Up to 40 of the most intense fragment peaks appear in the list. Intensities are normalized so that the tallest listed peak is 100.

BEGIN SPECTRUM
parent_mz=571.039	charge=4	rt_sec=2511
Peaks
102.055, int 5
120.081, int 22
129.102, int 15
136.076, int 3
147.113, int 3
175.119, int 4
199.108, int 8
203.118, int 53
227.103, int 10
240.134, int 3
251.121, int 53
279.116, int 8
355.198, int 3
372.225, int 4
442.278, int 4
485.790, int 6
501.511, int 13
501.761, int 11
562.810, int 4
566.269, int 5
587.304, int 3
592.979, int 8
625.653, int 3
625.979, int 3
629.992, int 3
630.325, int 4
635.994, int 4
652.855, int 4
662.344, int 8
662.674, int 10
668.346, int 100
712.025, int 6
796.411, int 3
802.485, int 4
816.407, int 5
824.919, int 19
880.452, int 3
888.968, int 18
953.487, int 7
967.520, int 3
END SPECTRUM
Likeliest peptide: FMPEKGSAEYEELRKNPQK
Estimated probability: 99%
Modifications: none
Elemental formula: C100H157N27O32S
Calculated monoisotopic mass: 2280.1209 Da
Cleavages seen: 10 of 18
Explained peaks: 102.06 [immonium E], 120.08 [immonium F], 129.10 [y1-H2O], 136.08 [immonium Y], 147.11 [y1], 199.11 [int PE-CO], 227.10 [int PE], 251.12 [a2], 279.12 [b2], 355.20 [y3-NH3], 372.23 [y3], 442.28 [y7 2+], 501.51 [y17 4+], 501.76 [y17 4+ M+1], 562.81 [y9-NH3 2+], 592.98 [y15 3+], 635.99 [y16 3+], 652.86 [y10 2+], 668.35 [y17 3+], 712.03 [y18 3+], 796.41 [y13 2+], 816.41 [y14-NH3 2+], 824.92 [y14 2+], 880.45 [y15-NH3 2+], 888.97 [y15 2+], 953.49 [y16 2+]

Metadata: Bead-beating lysis in 5% SDS, S-Trap digestion with trypsin, 1 µg peptides on 75 cm PepMap C18 nanoLC, 140 min gradient, Orbitrap Exploris 480 DDA top-15. Sample conditions: material: tempeh; extract: SDS lysate, S-Trap tryptic peptides. Digestion protease: trypsin. Fragmentation: HCD; instrument: Orbitrap Exploris 480.